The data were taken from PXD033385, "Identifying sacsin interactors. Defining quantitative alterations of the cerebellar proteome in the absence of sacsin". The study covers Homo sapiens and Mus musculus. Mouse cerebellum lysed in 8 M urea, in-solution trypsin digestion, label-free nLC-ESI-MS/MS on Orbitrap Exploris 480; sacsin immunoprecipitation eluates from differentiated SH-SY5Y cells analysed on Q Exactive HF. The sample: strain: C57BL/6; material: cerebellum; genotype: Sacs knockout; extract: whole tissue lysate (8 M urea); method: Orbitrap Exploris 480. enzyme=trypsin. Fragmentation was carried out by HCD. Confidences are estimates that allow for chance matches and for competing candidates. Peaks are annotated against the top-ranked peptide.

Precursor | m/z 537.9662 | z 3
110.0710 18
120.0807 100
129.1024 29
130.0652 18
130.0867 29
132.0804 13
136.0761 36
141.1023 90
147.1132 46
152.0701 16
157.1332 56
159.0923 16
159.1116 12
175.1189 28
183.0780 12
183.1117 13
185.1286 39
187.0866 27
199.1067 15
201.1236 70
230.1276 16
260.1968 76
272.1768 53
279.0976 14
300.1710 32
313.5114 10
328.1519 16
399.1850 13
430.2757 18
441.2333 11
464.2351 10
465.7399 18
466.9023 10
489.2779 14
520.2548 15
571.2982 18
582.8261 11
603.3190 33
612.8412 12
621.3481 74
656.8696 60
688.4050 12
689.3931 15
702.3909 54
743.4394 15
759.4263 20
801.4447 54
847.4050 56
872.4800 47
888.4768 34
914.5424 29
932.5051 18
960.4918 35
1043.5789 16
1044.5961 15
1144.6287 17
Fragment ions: 129.1024 is y1-H2O; 130.0867 is y1-NH3; 147.1132 is y1; 159.0923 is imm. W; 272.1768 is a2; 300.1710 is b2; 328.1519 is internal PTE; 399.1850 is internal APTE; 441.2333 is internal PTEL; 489.2779 is y4; 603.3190 is y5; 612.8412 is y11-NH3²⁺; 621.3481 is y11²⁺; 656.8696 is y12²⁺; 702.3909 is y6; 801.4447 is y7; 914.5424 is y8; 1043.5789 is y9; 1144.6287 is y10
Proposed sequence: LWAPTELVVNGERK (prob. 0.99)
PTMs: none
Molecular formula: C73H118N20O21
Calculated monoisotopic mass: 1610.8780 Da
Explained intensity: 37%
Order not shown by the fragments: L1-W2, G11-R13